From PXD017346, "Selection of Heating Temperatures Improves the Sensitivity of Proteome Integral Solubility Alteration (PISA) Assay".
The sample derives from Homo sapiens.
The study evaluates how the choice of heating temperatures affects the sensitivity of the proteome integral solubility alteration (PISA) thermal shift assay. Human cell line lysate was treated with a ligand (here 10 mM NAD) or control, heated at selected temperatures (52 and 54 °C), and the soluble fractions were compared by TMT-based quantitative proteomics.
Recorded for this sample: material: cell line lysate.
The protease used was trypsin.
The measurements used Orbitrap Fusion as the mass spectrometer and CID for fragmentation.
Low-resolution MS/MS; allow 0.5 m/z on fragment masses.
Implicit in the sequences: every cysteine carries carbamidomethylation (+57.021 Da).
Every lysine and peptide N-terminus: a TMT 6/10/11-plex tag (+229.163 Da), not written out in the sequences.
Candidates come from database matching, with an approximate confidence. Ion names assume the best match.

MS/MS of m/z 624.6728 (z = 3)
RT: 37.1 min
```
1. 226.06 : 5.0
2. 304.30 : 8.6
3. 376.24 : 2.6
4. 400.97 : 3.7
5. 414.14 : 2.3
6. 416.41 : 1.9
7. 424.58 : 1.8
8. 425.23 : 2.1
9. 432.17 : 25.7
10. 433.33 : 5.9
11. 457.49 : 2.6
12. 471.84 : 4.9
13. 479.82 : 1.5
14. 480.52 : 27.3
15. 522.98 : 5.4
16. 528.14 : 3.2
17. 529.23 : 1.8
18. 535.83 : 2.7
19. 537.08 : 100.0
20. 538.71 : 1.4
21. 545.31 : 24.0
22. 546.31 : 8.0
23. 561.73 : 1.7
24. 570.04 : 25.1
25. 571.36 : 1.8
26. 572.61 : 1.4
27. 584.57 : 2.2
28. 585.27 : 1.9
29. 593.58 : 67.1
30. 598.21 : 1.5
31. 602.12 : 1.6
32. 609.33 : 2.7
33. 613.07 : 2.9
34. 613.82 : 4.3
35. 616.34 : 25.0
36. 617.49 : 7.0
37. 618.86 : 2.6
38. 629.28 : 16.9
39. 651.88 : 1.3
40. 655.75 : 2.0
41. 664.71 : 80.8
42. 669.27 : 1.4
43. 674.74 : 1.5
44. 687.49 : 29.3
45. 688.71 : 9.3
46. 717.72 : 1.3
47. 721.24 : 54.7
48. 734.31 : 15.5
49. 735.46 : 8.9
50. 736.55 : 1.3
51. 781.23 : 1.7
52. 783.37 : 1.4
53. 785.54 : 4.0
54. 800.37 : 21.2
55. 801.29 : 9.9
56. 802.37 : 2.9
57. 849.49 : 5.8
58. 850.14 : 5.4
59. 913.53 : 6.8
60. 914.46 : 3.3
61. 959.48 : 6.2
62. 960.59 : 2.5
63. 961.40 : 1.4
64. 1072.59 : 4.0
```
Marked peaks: b7²⁺ at 537.08 | b10²⁺ at 664.71 | b8²⁺ at 593.58 | b11²⁺ at 721.24 | y6 at 687.49 | b6²⁺ at 480.52 | y3 at 432.17 | y10²⁺ at 570.04 | y5 at 616.34 | y4 at 545.31 | y7 at 800.37 | b9²⁺ at 629.28 | b4 at 734.31 | y7+i at 801.29 | b4+i at 735.46 | y2 at 304.30 | y4+i at 546.31 | y5+i at 617.49 | y8 at 913.53 | b6 at 959.48 | y3+i at 433.33 | b13²⁺ at 849.49 | b7 at 1072.59 | y7²⁺ at 400.97 | y8+i at 914.46 | y8²⁺ at 457.49 | b6+i at 960.59 | y3-H2O at 414.14
Best hit: MMQNPQILAALQER
Est. probability: 99%
Chemical formula: C77[13C]4H139N22[15N]O23S2
Monoisotopic mass: 1870.9960 Da
Mass error: +0.3 ppm
Matched intensity: 86%
Backbone bonds with an ion: 9 of 13
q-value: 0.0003
From protein: Nucleosome assembly protein 1-like 1 (NAP1L1, P55209)
Residues: 42-55
Taxon: Homo sapiens
Neutral mass: 1870.997 Da
Stretches of unproven order: M1-N4, P5-Q6